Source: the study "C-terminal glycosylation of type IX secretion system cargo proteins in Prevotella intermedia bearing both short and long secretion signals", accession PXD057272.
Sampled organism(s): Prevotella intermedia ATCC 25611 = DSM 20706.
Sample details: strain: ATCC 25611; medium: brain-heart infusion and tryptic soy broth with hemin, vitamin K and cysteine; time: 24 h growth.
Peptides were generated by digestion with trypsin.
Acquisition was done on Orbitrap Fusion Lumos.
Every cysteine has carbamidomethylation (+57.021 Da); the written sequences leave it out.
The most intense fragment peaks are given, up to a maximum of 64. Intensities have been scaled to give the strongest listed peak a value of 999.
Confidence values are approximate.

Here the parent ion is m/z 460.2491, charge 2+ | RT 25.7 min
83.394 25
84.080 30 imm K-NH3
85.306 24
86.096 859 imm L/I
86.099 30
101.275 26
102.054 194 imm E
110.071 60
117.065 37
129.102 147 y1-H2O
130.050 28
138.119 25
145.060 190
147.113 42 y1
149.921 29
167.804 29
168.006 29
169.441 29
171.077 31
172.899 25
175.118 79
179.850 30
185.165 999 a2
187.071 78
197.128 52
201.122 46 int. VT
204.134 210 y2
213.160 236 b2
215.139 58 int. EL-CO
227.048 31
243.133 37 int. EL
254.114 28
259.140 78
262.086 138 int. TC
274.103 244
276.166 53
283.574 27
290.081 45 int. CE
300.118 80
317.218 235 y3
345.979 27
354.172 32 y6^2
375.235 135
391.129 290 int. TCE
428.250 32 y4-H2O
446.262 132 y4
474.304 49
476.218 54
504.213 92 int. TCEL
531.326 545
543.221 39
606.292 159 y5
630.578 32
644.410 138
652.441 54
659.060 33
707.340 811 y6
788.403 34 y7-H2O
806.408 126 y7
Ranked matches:
1. LVTCELGK - confident
PTMs: only the fixed ones
Theoretical neutral mass: 918.4845 Da
Error: -0.9 ppm
Share of listed intensity explained: 67%
Bond coverage: 7 of 7
Precursor neutral mass: 918.484 Da
Probably co-isolated: SGEIGVVTR (2+), giving b2 145.060 | y1 175.118 | b3 274.103 | y2 276.166 | y3 375.235 | y4 474.304 | y5 531.326 | y6 644.410